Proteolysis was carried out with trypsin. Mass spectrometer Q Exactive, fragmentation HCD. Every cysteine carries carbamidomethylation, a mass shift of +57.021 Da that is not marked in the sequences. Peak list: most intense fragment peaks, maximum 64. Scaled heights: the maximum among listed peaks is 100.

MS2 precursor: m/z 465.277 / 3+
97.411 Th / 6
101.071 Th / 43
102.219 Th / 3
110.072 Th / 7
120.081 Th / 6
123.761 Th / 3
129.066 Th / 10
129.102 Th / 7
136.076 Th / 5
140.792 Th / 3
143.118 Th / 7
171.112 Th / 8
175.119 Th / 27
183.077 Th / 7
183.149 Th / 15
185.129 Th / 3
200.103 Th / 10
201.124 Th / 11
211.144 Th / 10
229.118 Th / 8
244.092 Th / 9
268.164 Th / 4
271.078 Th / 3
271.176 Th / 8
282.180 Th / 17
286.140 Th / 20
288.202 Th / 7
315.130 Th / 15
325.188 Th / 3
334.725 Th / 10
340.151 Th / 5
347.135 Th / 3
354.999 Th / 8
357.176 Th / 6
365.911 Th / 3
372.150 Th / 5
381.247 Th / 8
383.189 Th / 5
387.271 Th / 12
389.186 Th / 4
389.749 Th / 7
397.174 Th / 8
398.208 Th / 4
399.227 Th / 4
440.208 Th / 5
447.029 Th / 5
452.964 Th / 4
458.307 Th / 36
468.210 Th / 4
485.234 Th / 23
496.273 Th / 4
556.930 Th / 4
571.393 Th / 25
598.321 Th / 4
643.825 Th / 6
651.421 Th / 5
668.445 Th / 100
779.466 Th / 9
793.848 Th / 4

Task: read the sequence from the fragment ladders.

Precursor record: m/z 465.277 | charge 3+ | neutral mass 1392.809 Da.

For the y series, read from the C-terminus and start from water plus a proton (19.018):
y1 175.119: +156.101 = R
y2 288.202: +113.083 = L/I
y3 387.271: +99.069 = V
y4 458.307: +71.036 = A
y5 571.393: +113.086 = L/I
y6 668.445: +97.052 = P
The last y ion falls 725.37 short of MH+, which corresponds to residues left unassigned

The b ions, taken from the N-terminus, build up from a proton (1.007):
b2 200.103: +199.096 = tentatively A + Q, order unknown
b3 315.130: +115.027 = D
b5 485.234: +170.104 = tentatively A + V, or G + L/I, order unknown
b6 598.321: +113.087 = L/I

b 598.321 plus y 668.445 differs from the neutral mass plus two protons by 128.06 = Q

That gives <199.096>D<170.104>LQPLAVLR; these steps do not settle the rest. L = Leu or Ile.

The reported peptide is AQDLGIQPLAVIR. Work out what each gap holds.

199.096: AQ, 199.096 by calculation
170.104: LG, 170.106 by calculation
Calculated mass 1392.809 Da; observed 1392.809 Da.

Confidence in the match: very high
Annotated peaks:
m/z 175.12: y1
m/z 288.20: y2
m/z 387.27: y3
m/z 458.31: y4
m/z 571.39: y5
m/z 668.45: y6
m/z 334.73: y6++
m/z 200.10: b2
m/z 315.13: b3
m/z 485.23: b5
m/z 598.32: b6
m/z 271.18: y2-NH3
m/z 651.42: y6-NH3
m/z 183.08: b2-NH3
m/z 468.21: b5-NH3
m/z 143.12: internal-LG-CO
m/z 171.11: internal-LG
m/z 183.15: internal-PL-CO
m/z 185.13: internal-LA
m/z 201.12: internal-DL-CO
m/z 211.14: internal-PL
m/z 229.12: internal-DL
m/z 244.09: internal-QD
m/z 282.18: internal-PLA
m/z 286.14: internal-DLG
m/z 357.18: internal-QDL
m/z 381.25: internal-PLAV
m/z 399.23: internal-DLGI
m/z 101.07: immonium Q